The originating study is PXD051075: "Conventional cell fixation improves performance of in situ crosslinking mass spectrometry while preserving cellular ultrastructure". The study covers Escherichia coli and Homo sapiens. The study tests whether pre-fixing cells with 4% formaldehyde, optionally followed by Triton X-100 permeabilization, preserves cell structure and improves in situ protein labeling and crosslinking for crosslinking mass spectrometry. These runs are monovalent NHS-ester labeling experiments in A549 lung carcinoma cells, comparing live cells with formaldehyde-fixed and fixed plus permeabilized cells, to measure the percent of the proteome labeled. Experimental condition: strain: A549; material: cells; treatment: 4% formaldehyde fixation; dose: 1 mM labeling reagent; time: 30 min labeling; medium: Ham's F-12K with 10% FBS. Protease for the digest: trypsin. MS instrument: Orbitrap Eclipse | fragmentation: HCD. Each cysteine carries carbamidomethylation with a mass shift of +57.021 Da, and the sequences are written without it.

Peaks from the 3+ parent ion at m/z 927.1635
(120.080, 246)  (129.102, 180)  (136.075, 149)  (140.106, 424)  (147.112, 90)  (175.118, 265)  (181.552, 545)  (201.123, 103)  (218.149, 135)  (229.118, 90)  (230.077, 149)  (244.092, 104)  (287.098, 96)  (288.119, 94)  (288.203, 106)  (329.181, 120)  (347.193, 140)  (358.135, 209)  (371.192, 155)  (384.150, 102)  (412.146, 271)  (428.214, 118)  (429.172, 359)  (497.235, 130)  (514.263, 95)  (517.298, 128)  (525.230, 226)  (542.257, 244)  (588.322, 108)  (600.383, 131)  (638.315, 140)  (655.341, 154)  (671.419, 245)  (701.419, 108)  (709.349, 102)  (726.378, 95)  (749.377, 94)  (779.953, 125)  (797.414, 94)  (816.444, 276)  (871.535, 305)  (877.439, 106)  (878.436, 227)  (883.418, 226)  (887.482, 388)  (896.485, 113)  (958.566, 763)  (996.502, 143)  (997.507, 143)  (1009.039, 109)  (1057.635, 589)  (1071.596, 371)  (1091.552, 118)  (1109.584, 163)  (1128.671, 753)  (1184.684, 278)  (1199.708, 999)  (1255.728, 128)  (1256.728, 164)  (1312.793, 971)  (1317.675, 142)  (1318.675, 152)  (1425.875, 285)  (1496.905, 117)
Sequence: YKEEYAVLISEAQAIK[Propionyl]ADLAAVEAK
Posterior probability: 90%
Elemental formula: C126H203N29O41
Error: -0.2 ppm
Intensity explained: 25%
Cleavages seen: 13 of 24
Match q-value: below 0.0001
Measured neutral mass: 2778.469 Da
Stretches of unproven order: Y1-V7, S10-Q13, L19-A20, A21-V22
What each peak is: 129.102 is y1-H2O; 136.075 is imm Y; 147.112 is y1; 201.123 is y2-NH3; 218.149 is y2; 288.119 is int SEA; 329.181 is y3-H2O; 347.193 is y3; 371.192 is int K[Propionyl]AD; 517.298 is y5; 701.419 is y7; 816.444 is y8; 883.418 is b7; 887.482 is y9; 996.502 is b8; 997.507 is b8 iso1; 1071.596 is y10; 1109.584 is b9; 1184.684 is y11; 1255.728 is y12; 1256.728 is y12 iso1